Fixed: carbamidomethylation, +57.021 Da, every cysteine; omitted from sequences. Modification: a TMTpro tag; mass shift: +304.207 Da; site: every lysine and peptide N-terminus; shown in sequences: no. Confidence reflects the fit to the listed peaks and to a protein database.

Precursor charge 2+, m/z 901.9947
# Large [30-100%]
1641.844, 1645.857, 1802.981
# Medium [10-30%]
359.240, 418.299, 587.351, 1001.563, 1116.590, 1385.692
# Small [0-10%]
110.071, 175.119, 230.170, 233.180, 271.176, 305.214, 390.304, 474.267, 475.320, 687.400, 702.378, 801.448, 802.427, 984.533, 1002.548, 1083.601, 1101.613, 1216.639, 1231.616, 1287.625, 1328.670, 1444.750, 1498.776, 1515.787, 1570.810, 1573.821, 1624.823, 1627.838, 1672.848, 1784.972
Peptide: LGPDDVTVDIDAIR (confidence 0.99)
Mods: only the fixed ones; Formula: C72[13C]7H132N18[15N]2O27; Monoisotopic mass: 1801.9746 Da; Matched intensity: 72%; Precursor neutral mass: 1801.975 Da
Assignments:
y1: 175.119
y3: 359.240
y4: 474.267
y5: 587.351
y6: 702.378
y7: 801.448
y9: 1001.563
y10: 1116.590
y11: 1231.616
y12: 1328.670
y13: 1385.692
b1: 418.299
b2: 475.320
b4: 687.400
b5: 802.427
b7: 1002.548
b8: 1101.613
b9: 1216.639
b11: 1444.750
b12: 1515.787
y2-NH3: 271.176
b7-H2O: 984.533
b8-H2O: 1083.601
a1: 390.304
precursor: 1802.981
tag ion: 305.214

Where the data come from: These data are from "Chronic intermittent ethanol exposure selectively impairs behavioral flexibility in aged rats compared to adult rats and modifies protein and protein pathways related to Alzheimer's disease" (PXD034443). Sample: Rattus norvegicus. Conditions of this sample: material: hippocampus; time: aged (70 weeks old at start); tmt mix: ethanol gavage and water gavage rats; fraction: 15. The proteins underwent trypsin digestion. Instrument | Q Exactive HF.